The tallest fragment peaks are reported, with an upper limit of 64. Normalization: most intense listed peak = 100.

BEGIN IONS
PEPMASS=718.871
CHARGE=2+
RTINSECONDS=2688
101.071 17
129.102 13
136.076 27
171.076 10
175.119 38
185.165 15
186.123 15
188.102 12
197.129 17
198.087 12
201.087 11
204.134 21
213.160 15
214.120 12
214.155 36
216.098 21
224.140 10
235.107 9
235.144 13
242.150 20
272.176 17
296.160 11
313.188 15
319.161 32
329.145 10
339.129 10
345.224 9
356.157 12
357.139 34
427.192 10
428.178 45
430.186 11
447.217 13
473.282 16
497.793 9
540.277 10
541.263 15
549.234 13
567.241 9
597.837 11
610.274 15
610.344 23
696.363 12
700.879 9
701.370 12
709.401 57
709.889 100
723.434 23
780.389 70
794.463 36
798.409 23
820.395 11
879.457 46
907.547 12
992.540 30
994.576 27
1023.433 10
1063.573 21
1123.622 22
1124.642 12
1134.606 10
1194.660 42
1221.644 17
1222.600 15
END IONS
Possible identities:
1. QSSAALVGLYQDGK, probability 99%
Formula: C62H101N17O22 | Theoretical neutral mass: 1435.7307 Da | Bonds covered: 9 of 13 | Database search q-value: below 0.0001 | Residues the ladder does not order: Q1-S2, G8-Y10, G13-K14
Fragment assignments:
a1: 101.071
y1-H2O: 129.102
imm(Y): 136.076
y2-H2O: 186.123
a2: 188.102
b2-H2O: 198.087
y2: 204.134
b2: 216.098
y3: 319.161
b4-H2O: 356.157
b4-NH3: 357.139
b5-H2O: 427.192
b5-NH3: 428.178
y4: 447.217
b6-H2O: 540.277
b6-NH3: 541.263
b8-H2O: 696.363
y7: 780.389
y8: 879.457
y9: 992.540
y10: 1063.573
y11: 1134.606
y12: 1221.644

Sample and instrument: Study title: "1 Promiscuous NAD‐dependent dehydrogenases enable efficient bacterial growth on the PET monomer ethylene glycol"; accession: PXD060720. Sample origin: Paracoccus denitrificans SD1. Recorded for this sample: material: cells. Enzyme used for proteolysis: trypsin. Mass spectrometer: Orbitrap Exploris 480. Fragmentation method: HCD.